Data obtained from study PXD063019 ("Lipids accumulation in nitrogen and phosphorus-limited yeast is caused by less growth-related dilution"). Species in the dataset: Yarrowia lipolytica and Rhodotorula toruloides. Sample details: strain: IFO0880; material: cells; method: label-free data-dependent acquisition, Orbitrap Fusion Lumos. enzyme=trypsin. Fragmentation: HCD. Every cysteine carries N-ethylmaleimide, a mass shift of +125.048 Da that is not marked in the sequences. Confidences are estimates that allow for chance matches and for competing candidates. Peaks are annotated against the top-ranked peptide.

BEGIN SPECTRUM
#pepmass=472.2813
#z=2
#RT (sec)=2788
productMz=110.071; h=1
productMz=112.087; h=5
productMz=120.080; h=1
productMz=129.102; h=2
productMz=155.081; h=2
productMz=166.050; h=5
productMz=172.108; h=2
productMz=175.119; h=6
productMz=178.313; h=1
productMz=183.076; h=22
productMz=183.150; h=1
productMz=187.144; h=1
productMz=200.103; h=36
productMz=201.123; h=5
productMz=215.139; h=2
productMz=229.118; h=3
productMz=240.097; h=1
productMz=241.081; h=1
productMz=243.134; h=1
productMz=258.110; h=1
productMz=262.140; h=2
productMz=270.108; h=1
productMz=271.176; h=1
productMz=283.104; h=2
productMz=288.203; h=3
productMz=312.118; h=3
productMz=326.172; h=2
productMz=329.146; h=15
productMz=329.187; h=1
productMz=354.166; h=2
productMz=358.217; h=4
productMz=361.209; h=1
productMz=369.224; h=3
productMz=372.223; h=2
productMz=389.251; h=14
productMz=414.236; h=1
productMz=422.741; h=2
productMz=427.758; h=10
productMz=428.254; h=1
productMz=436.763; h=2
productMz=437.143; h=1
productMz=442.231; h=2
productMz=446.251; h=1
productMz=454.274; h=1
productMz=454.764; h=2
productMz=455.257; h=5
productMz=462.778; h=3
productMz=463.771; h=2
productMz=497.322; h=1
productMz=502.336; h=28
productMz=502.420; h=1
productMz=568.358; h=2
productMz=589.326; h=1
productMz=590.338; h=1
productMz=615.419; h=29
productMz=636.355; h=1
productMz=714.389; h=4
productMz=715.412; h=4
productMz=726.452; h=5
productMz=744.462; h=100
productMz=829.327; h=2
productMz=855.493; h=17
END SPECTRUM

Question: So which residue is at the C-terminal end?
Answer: Arginine, symbol R.

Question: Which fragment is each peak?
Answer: {"112.09": "Imm-R-NH3", "172.11": "a(2)", "175.12": "y(1)", "183.08": "b(2)-NH3", "187.14": "internal LT-CO", "200.10": "b(2)", "215.14": "internal LT", "240.10": "internal QE-H2O", "243.13": "internal EI", "258.11": "internal QE", "271.18": "y(2)-NH3", "288.20": "y(2)", "312.12": "b(3)-NH3", "329.15": "b(3)", "372.22": "y(3)-NH3", "389.25": "y(3)", "414.24": "a(4)", "427.76": "y(7)-H2O++", "428.25": "y(7)-NH3++", "436.76": "y(7)++", "442.23": "b(4)", "463.77": "precursor-NH3++", "502.34": "y(4)", "615.42": "y(5)", "726.45": "y(6)-H2O", "744.46": "y(6)", "855.49": "y(7)-NH3"}

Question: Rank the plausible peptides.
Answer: AQEILTIR
Probability correct: 99%

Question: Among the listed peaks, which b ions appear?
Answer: b2, b3 and b4.

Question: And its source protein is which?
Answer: RHTO0S04e09516g1_1 (RHTO0S_04e09516g, A0A061AQE5, Rhodotorula toruloides), residues 495 to 502 (shared; other genes: 2).

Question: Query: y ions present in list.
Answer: y1, y2, y3, y4, y5, y6 and y7.

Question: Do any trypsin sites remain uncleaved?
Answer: No missed cleavages.